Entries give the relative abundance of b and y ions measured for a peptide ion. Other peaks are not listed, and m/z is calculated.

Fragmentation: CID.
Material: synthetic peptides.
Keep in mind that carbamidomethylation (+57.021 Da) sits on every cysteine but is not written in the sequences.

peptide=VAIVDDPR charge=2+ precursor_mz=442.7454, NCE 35
[171.113,12] (b2);
[175.119,2] (y1);
[272.172,100] (y2);
[284.197,16] (b3);
[357.693,26] (y6++);
[383.265,12] (b4);
[387.199,3] (y3);
[393.211,1] (y7++);
[498.292,4] (b5);
[502.226,25] (y4);
[601.294,39] (y5);
[613.319,71] (b6);
[710.372,1] (b7);
[714.378,34] (y6);
[785.415,3] (y7)

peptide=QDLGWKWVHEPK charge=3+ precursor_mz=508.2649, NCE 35
[147.113,1] (y1);
[187.108,1] (y3++);
[244.093,63] (b2);
[244.166,63] (y2);
[255.637,3] (y4++);
[305.171,1] (y5++);
[357.177,4] (b3);
[364.690,1] (b6++);
[373.208,2] (y3);
[398.211,14] (y6++);
[414.198,3] (b4);
[457.730,2] (b7++);
[462.259,14] (y7++);
[507.264,1] (b8++);
[510.267,5] (y4);
[555.298,8] (y8++);
[575.793,2] (b9++);
[583.809,23] (y9++);
[600.278,3] (b5);
[609.336,7] (y5);
[640.315,100] (b10++);
[640.351,100] (y10++);
[688.841,8] (b11++);
[697.864,16] (y11++);
[728.373,2] (b6);
[795.415,6] (y6);
[914.452,1] (b7);
[923.510,1] (y7);
[1013.520,1] (b8);
[1150.579,1] (b9)

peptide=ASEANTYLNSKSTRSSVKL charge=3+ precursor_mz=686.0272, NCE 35
[260.197,2] (y2);
[267.168,1] (y5++);
[288.119,4] (b3);
[345.219,1] (y6++);
[359.156,3] (b4);
[359.265,3] (y3);
[395.743,1] (y7++);
[439.259,3] (y8++);
[446.297,1] (y4);
[473.199,3] (b5);
[503.306,2] (y9++);
[533.329,2] (y5);
[546.822,8] (y10++);
[574.247,3] (b6);
[590.286,7] (b11++);
[603.844,12] (y11++);
[633.802,31] (b12++);
[660.386,22] (y12++);
[689.430,1] (y6);
[737.310,1] (b7);
[741.917,32] (y13++);
[762.376,2] (b14++);
[790.478,2] (y7);
[792.441,41] (y14++);
[805.892,1] (b15++);
[849.408,90] (b16++);
[849.463,90] (y15++);
[850.394,15] (b8);
[877.510,13] (y8);
[884.981,100] (y16++);
[898.942,23] (b17++);
[949.503,72] (y17++);
[962.990,22] (b18++);
[993.019,13] (y18++);
[1005.605,1] (y9);
[1051.469,1] (b10);
[1092.637,1] (y10);
[1179.564,1] (b11);
[1206.680,1] (y11);
[1266.596,1] (b12)

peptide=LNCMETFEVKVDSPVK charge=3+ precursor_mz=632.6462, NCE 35
[228.134,5] (b2);
[246.181,1] (y2);
[273.150,1] (y5++);
[322.684,1] (y6++);
[343.234,2] (y3);
[386.732,3] (y7++);
[388.165,5] (b3);
[430.266,7] (y4);
[436.266,5] (y8++);
[519.205,3] (b4);
[545.293,5] (y5);
[574.322,7] (y10++);
[624.845,18] (y11++);
[626.789,5] (b10++);
[644.361,6] (y6);
[648.248,5] (b5);
[676.323,2] (b11++);
[689.367,31] (y12++);
[733.836,8] (b12++);
[749.296,3] (b6);
[754.887,20] (y13++);
[772.456,13] (y7);
[777.352,2] (b13++);
[834.902,100] (y14++);
[871.525,2] (y8);
[875.413,7] (b15++);
[891.924,28] (y15++);
[896.364,2] (b7);
[1000.567,1] (y9);
[1025.407,1] (b8);
[1124.475,1] (b9);
[1147.636,1] (y10);
[1248.683,1] (y11);
[1252.570,1] (b10)

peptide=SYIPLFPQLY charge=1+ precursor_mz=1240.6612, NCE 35
[364.187,1] (b3);
[423.224,1] (y3);
[461.239,1] (b4);
[520.277,63] (y4);
[574.324,1] (b5);
[667.345,18] (y5);
[721.392,29] (b6);
[780.429,1] (y6);
[818.445,2] (b7);
[877.482,100] (y7);
[946.503,9] (b8);
[990.566,15] (y8);
[1059.587,47] (b9);
[1153.629,1] (y9)

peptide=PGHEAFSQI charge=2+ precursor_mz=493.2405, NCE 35
[155.081,1] (b2);
[211.095,1] (b4++);
[260.160,10] (y2);
[292.140,8] (b3);
[320.148,9] (b6++);
[347.193,42] (y3);
[363.664,14] (b7++);
[416.203,2] (y7++);
[421.183,18] (b4);
[427.693,69] (b8++);
[444.714,1] (y8++);
[494.261,1] (y4);
[565.298,9] (y5);
[639.289,100] (b6);
[694.341,4] (y6);
[726.321,19] (b7);
[831.400,1] (y7);
[854.379,23] (b8);
[888.421,1] (y8)

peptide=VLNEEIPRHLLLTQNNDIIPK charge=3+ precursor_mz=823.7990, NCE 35
[244.166,7] (y2);
[293.184,1] (y5++);
[327.203,1] (b3);
[350.205,1] (y6++);
[357.250,3] (y3);
[407.227,1] (y7++);
[456.245,2] (b4);
[470.334,5] (y4);
[471.256,2] (y8++);
[476.267,1] (b8++);
[521.780,1] (y9++);
[544.796,6] (b9++);
[578.322,1] (y10++);
[585.288,3] (b5);
[585.361,3] (y5);
[601.338,14] (b10++);
[634.864,1] (y11++);
[657.880,24] (b11++);
[691.406,3] (y12++);
[698.372,5] (b6);
[699.404,5] (y6);
[714.422,23] (b12++);
[764.946,7] (b13++);
[795.425,5] (b7);
[813.446,12] (y7);
[837.986,1] (y14++);
[885.997,3] (b15++);
[886.513,35] (y15++);
[941.505,11] (y8);
[943.018,11] (b16++);
[943.055,11] (y16++);
[951.526,3] (b8);
[1000.532,18] (b17++);
[1007.576,15] (y17++);
[1042.553,13] (y9);
[1057.074,24] (b18++);
[1072.097,10] (y18++);
[1088.585,3] (b9);
[1113.616,100] (b19++);
[1129.119,26] (y19++);
[1155.637,10] (y10);
[1162.142,3] (b20++);
[1185.661,1] (y20++);
[1201.669,2] (b10);
[1268.721,4] (y11);
[1314.753,2] (b11);
[1381.805,1] (y12);
[1427.837,1] (b12);
[1518.864,1] (y13);
[1528.885,2] (b13);
[1656.943,1] (b14);
[1674.965,1] (y14);
[1770.986,1] (b15);
[1772.018,1] (y15)

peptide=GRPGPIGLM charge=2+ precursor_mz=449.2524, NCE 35
[150.058,21] (y1);
[214.130,31] (b2);
[233.132,1] (b5++);
[263.142,7] (y2);
[311.183,1] (b3);
[318.185,3] (b7++);
[320.164,9] (y3);
[368.204,2] (b4);
[374.727,100] (b8++);
[465.257,1] (b5);
[530.301,2] (y5);
[578.341,25] (b6);
[587.322,1] (y6);
[635.362,11] (b7);
[684.375,62] (y7);
[748.446,51] (b8);
[840.476,1] (y8)

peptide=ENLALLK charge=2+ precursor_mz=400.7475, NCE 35
[147.113,16] (y1);
[244.093,2] (b2);
[260.197,100] (y2);
[279.205,1] (y5++);
[336.226,1] (y6++);
[357.177,1] (b3);
[373.281,86] (y3);
[428.214,1] (b4);
[444.318,51] (y4);
[541.298,1] (b5);
[557.402,13] (y5);
[654.382,1] (b6);
[671.445,1] (y6)

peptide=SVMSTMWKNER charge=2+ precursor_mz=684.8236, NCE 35
[304.162,5] (y2);
[318.148,4] (b3);
[405.180,1] (b4);
[418.204,19] (y3);
[432.213,3] (y6++);
[476.225,1] (b8++);
[482.737,4] (y7++);
[506.228,2] (b5);
[526.253,32] (y8++);
[533.246,1] (b9++);
[546.299,24] (y4);
[591.773,100] (y9++);
[637.268,4] (b6);
[641.308,8] (y10++);
[732.379,45] (y5);
[823.348,4] (b7);
[863.419,28] (y6);
[951.443,1] (b8);
[964.467,22] (y7);
[1051.499,30] (y8);
[1065.486,2] (b9);
[1182.539,19] (y9);
[1194.528,7] (b10);
[1281.608,1] (y10)